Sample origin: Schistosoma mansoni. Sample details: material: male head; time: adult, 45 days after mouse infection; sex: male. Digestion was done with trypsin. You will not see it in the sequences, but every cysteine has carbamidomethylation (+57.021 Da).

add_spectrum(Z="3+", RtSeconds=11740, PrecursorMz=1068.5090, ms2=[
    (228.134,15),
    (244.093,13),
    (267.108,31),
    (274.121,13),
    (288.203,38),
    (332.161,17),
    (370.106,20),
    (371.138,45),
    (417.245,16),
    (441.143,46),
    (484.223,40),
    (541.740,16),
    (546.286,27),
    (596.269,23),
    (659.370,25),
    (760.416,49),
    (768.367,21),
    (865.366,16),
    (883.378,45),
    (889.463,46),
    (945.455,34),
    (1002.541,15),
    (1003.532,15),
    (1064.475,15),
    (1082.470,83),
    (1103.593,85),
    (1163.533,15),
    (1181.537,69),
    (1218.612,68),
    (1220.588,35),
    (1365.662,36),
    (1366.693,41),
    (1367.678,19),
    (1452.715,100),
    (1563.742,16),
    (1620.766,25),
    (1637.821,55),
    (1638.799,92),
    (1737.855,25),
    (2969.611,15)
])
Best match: EHSLEATDQAVQSAVGQSFDTLETLEELR
Confidence: fairly high, 90%
Modifications: none | Molecular formula: C135H215N37O53 | Monoisotopic mass: 3202.5266 Da | Bonds covered: 16 of 28 | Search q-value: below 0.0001 | Neutral mass: 3202.505 Da | Order taken from the database: E1-H2, S3-E5, A6-D8, Q9-A10, Q12-V15, G16-Q17, S18-F19, L28-R29
Labelled peaks: [(228.134, "int. VQ"), (244.093, "int. DQ"), (267.108, "b2"), (288.203, "y2"), (417.245, "y3"), (541.740, "b10++"), (546.286, "y4"), (596.269, "b5"), (659.370, "y5"), (760.416, "y6"), (865.366, "b8-H2O"), (883.378, "b8"), (889.463, "y7"), (1002.541, "y8"), (1064.475, "b10-H2O"), (1082.470, "b10"), (1103.593, "y9"), (1163.533, "b11-H2O"), (1181.537, "b11"), (1218.612, "y10"), (1452.715, "y12"), (1563.742, "y13-NH3"), (1620.766, "y14-NH3"), (1637.821, "y14")]